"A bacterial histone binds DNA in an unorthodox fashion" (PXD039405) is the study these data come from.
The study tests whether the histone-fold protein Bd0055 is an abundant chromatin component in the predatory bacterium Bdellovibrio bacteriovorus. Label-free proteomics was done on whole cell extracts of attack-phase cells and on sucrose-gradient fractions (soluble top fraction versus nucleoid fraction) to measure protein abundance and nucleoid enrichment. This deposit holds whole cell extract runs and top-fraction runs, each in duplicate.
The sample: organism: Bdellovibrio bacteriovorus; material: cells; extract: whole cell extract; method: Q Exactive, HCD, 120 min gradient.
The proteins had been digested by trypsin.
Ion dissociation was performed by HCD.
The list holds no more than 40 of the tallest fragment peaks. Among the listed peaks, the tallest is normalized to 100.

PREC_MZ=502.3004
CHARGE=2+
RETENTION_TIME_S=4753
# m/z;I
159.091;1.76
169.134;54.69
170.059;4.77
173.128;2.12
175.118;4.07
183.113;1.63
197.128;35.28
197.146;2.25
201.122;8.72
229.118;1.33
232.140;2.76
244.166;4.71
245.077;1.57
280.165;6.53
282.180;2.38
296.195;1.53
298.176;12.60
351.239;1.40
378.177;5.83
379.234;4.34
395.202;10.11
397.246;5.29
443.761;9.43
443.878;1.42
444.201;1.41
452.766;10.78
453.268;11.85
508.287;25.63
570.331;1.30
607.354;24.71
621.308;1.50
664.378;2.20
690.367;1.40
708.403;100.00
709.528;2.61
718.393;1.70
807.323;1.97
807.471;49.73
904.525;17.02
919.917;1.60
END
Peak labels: 175.12 y1 +R, 232.14 y2 +G, 395.20 y3 +Y, 508.29 y4 +I, 607.35 y5 +V, 708.40 y6 +T, 807.47 y7 +V, 904.53 y8 +P, 452.77 y8++, 197.13 b2 +VP, 296.20 b3 +V, 397.25 b4 +T, 378.18 y3-NH3, 443.76 y8-H2O++, 379.23 b4-H2O, 169.13 a2, 173.13 int(VT-CO), 183.11 int(VT-H2O), 201.12 int(VT), 280.17 int(PVT-H2O), 298.18 int(PVT), 453.27 y8++ M+1
ID: VPVTVIYGR
Reliability: 99%
Other candidates: n/a
PTMs: none
Calculated monoisotopic mass: 1002.5862 Da
Precursor error: +0.0 ppm
Cleavages seen: 8 of 8
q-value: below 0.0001
Protein match: AMP-ligase (B9G79_03625, A0A1Z3N5G0)
Protein's organism: Bdellovibrio bacteriovorus
Observed mass: 1002.586 Da
Residues the ladder does not order: none